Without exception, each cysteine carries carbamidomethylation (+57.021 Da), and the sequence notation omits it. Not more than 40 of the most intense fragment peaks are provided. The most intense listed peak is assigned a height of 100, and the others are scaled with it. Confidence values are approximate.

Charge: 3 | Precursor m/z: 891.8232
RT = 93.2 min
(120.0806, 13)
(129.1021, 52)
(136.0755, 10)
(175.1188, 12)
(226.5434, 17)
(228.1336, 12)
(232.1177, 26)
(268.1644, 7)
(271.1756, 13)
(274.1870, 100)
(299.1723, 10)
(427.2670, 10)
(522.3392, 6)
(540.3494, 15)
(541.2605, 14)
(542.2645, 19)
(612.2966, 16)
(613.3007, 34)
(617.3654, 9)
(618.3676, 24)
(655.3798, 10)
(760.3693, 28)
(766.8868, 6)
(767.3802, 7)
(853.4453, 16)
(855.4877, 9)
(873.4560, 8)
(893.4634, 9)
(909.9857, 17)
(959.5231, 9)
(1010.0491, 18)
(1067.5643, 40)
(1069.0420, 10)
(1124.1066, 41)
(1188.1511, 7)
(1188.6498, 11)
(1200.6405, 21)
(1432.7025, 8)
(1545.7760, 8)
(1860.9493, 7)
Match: LGGAKLDTVIGYTEILLNGERADVR
Certainty: fairly high, 90%
Mods: none; Calculated monoisotopic mass: 2672.4497 Da; Precursor error: -0.7 ppm; Share of listed intensity explained: 55%; Bonds covered: 11 of 24; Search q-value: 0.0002; Protein's organism: Fervidobacterium pennivorans; Precursor neutral mass: 2672.448 Da; Residues whose order the peaks leave open: L1-G3, G11-Y12, T13-D23
Identified fragments:
(120.0806, 13) ?
(129.1021, 52) ?
(136.0755, 10) immonium Y
(175.1188, 12) y_1
(226.5434, 17) ?
(228.1336, 12) b_3
(232.1177, 26) ?
(268.1644, 7) ?
(271.1756, 13) a_4
(274.1870, 100) y_2
(299.1723, 10) b_4
(427.2670, 10) b_5
(522.3392, 6) b_6-H2O
(540.3494, 15) b_6
(541.2605, 14) ?
(542.2645, 19) ?
(612.2966, 16) ?
(613.3007, 34) ?
(617.3654, 9) ?
(618.3676, 24) ?
(655.3798, 10) b_7
(760.3693, 28) ?
(766.8868, 6) ?
(767.3802, 7) ?
(853.4453, 16) y_15 2+
(855.4877, 9) b_9
(873.4560, 8) ?
(893.4634, 9) ?
(909.9857, 17) y_16 2+
(959.5231, 9) y_17 2+
(1010.0491, 18) y_18 2+
(1067.5643, 40) y_19 2+
(1069.0420, 10) ?
(1124.1066, 41) y_20 2+
(1188.1511, 7) y_21 2+
(1188.6498, 11) b_12
(1200.6405, 21) b_23 2+
(1432.7025, 8) ?
(1545.7760, 8) ?
(1860.9493, 7) ?

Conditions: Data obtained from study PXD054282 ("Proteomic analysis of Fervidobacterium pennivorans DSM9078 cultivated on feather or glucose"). Derived from Fervidobacterium pennivorans DSM 9078. Recorded for this sample: strain: DSM 9078; genome: CP003260. Digestion: trypsin. Mass spectrometer used: Orbitrap Exploris 480.